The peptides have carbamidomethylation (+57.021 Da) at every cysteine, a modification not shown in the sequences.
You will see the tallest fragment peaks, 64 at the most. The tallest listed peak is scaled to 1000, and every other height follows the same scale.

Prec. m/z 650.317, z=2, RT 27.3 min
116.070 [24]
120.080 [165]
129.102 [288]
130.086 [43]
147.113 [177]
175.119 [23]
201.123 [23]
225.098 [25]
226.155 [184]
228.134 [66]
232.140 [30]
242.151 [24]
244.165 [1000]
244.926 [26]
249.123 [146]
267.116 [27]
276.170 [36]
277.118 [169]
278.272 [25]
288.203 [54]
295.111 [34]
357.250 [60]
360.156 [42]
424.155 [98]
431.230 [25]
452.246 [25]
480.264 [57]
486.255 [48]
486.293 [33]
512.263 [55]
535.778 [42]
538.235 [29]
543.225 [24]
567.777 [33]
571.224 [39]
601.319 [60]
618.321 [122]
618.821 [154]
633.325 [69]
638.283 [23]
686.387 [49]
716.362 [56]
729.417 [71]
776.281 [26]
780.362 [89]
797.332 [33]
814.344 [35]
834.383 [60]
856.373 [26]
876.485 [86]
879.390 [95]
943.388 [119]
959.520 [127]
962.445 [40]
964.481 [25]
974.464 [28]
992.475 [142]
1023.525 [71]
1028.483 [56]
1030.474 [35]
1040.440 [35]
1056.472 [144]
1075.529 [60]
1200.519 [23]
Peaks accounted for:
| m/z | ion |
|---|---|
| 147.113 | y1 |
| 244.165 | y2 |
| 357.250 | y3 |
| 486.293 | y4 |
| 601.319 | y5 |
| 729.417 | y6 |
| 876.485 | y7 |
| 1023.525 | y8 |
| 512.263 | y8(2+) |
| 277.118 | b2 |
| 424.155 | b3 |
| 571.224 | b4 |
| 814.344 | b6 |
| 943.388 | b7 |
| 1056.472 | b8 |
| 129.102 | y1-H2O |
| 130.086 | y1-NH3 |
| 226.155 | y2-H2O |
| 959.520 | y8-CH4SO |
| 480.264 | y8-CH4SO(2+) |
| 567.777 | y9-H2O(2+) |
| 360.156 | b3-CH4SO |
| 879.390 | b7-CH4SO |
| 992.475 | b8-CH4SO |
| 249.123 | a2 |
| 543.225 | a4 |
| 1028.483 | a8 |
| 618.321 | p-CH4SO(2+) |
| 267.116 | internal M[+15.9949]F-CO |
| 276.170 | internal FK |
| 295.111 | internal M[+15.9949]F |
| 486.255 | internal KDEI |
| 538.235 | internal M[+15.9949]FKD |
| 120.080 | imm(F) |
| 618.821 | p-CH4SO(2+) M+1 |
Putative peptide: FEM[+15.9949]FKDEIPK
Confidence in the match: near certain, 99%
Modified residues: oxidation on M3 | Molecular formula: C60H90N12O18S | Monoisotopic mass: 1298.6217 Da | Intensity explained: 79% | Neutral mass: 1298.619 Da

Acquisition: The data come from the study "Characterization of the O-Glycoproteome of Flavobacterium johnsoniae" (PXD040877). Organism(s): Flavobacterium johnsoniae UW101. Conditions of this sample: strain: UW101; extract: SDS-PAGE gel bands, trypsin digest. The proteins had been digested by trypsin. For these measurements the instrument was Orbitrap Fusion Lumos.